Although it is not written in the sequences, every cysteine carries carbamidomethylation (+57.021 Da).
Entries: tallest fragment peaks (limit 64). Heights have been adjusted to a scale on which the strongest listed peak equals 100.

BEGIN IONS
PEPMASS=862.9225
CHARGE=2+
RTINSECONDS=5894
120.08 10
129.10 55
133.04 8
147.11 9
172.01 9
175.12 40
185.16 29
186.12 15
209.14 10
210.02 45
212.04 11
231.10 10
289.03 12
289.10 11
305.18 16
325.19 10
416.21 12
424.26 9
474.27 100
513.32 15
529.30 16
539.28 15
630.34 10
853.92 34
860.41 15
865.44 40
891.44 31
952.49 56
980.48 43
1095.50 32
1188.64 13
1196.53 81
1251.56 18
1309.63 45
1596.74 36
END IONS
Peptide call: KGTEITDDYLDGLER
Est. probability: 99%
Elemental formula: C73H117N19O29; Theoretical neutral mass: 1723.8265 Da; Share of listed intensity explained: 59%; Backbone bonds with an ion: 9 of 14; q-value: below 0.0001; Source protein: DNA-directed RNA polymerase subunit beta (rpoB, Q51561); Protein positions: 997-1011; Taxon: Pseudomonas aeruginosa; Measured neutral mass: 1723.830 Da; Order not shown by the fragments: T3-E4, Y9-D11, G12-E14
Marked peaks:
| m/z | ion |
|---|---|
| 175.12 | y1+ |
| 186.12 | b2+ |
| 231.10 | TE internal |
| 416.21 | b4+ |
| 474.27 | y4+ |
| 529.30 | b5+ |
| 630.34 | b6+ |
| 853.92 | p-H2O++ |
| 860.41 | b8+ |
| 865.44 | y7+ |
| 980.48 | y8+ |
| 1095.50 | y9+ |
| 1196.53 | y10+ |
| 1251.56 | b11+ |
| 1309.63 | y11+ |
| 1596.74 | y14+ |

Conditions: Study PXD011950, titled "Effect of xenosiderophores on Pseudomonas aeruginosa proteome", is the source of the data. Sample species: Pseudomonas aeruginosa PAO1. Conditions of this sample: strain: PAO1; material: cell lysate; medium: iron-starvation medium. The protein sample was treated with trypsin for digestion. Spectra were acquired on Q Exactive.